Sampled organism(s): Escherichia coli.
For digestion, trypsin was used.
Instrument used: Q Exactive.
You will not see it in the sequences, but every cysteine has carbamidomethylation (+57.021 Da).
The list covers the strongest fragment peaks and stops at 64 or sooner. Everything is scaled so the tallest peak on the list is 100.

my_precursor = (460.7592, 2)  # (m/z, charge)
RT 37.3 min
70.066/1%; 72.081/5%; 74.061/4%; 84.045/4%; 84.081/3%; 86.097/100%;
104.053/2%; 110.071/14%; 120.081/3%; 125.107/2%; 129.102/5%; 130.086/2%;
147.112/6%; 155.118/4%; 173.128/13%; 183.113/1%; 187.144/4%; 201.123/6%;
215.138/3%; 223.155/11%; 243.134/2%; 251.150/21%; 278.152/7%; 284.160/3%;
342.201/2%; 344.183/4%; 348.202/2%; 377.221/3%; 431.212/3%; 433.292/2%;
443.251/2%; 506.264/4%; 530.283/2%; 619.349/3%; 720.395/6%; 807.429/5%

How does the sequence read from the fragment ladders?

The precursor m/z of 460.7592 at charge 2+ translates to a neutral mass of 919.504 Da.

Reading from the C-terminal end, the y series starts at water plus a proton (19.018):
y1 147.112: +128.094 = K
y2 278.152: +131.040 = M
y3 377.221: +99.069 = V
y4 506.264: +129.043 = E
y5 619.349: +113.085 = L/I
y6 720.395: +101.046 = T
y7 807.429: +87.034 = S
MH+ - last y ion: 113.08 = L/I

Answer: the peptide is LSTLEVMK, with calculated mass 919.505 Da. The ladders do not distinguish L from I.

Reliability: near certain, 99%
Ion assignments:
86.097	imm. L/I
173.128	a2
278.152	y2
147.112	y1
201.123	b2
720.395	y6
807.429	y7
72.081	imm. V
129.102	y1-H2O
506.264	y4
84.045	imm. E-H2O
74.061	imm. T
344.183	internal TLE
187.144	internal TL-CO
377.221	y3
215.138	internal TL
619.349	y5
84.081	imm. K-NH3
431.212	internal STLE
284.160	b3-H2O
130.086	y1-NH3
243.134	internal LE
342.201	internal LEV
104.053	imm. M
443.251	internal TLEV
183.113	b2-H2O